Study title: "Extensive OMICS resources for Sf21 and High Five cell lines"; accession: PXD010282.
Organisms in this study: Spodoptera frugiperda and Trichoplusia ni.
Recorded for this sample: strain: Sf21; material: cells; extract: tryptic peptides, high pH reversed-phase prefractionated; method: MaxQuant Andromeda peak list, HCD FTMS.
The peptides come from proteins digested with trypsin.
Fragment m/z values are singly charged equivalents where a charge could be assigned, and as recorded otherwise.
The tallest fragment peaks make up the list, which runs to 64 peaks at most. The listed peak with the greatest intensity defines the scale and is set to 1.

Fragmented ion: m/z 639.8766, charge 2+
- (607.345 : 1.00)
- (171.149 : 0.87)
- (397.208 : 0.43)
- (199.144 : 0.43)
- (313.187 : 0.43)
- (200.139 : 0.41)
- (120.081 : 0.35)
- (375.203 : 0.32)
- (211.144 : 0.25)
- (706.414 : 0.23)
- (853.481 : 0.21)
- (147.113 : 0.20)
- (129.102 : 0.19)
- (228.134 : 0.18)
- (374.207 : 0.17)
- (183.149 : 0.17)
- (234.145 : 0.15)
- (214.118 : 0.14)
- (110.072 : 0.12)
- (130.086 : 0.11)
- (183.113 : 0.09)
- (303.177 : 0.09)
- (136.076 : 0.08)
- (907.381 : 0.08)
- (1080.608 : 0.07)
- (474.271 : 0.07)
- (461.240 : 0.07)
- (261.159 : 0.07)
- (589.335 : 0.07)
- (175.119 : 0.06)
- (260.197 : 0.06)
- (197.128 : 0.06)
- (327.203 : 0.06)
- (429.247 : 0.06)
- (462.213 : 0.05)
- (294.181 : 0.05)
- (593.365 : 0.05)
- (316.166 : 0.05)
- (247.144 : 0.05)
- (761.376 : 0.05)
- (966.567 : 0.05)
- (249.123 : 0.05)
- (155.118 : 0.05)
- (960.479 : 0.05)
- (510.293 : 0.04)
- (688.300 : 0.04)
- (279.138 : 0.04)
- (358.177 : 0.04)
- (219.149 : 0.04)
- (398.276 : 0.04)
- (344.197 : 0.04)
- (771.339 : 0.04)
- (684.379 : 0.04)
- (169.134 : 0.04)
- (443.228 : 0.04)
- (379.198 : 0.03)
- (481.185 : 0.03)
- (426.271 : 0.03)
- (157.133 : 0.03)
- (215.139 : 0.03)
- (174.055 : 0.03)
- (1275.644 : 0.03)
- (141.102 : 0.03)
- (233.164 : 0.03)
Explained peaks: y1 +K (147.11) | y2 +S (234.15) | y3 +Y (397.21) | y4 +I (510.29) | y5 +P (607.35) | y6 +V (706.41) | y7 +F (853.48) | y8 +L (966.57) | y9 +N (1080.61) | b2 +VV (199.14) | b3 +N (313.19) | b4 +L (426.27) | y1-18 (129.10) | y1-17 (130.09) | y3-18 (379.20) | y5-18 (589.34) | a2 (171.15) | a4 (398.28) | int. VP-28 (169.13) | int. PI-28 (183.15) | int. VP (197.13) | int. NL-28 (200.14) | int. PI (211.14) | int. VN (214.12) | int. FV-28 (219.15) | int. NL (228.13) | int. LF-28 (233.16) | int. FV (247.14) | int. LF (261.16) | int. VNL (327.20) | int. FVP (344.20) | int. PIY (374.21) | int. NLF (375.20) | int. PIYS (461.24) | int. VNLF (474.27) | imm(F) (120.08) | imm(Y) (136.08)
Peptide call: VVNLFVPIYSK, very strong
PTMs: none
Calculated monoisotopic mass: 1277.7384 Da
Precursor error: +0.2 ppm
Matched intensity: 84%
Bond coverage: 9 of 10
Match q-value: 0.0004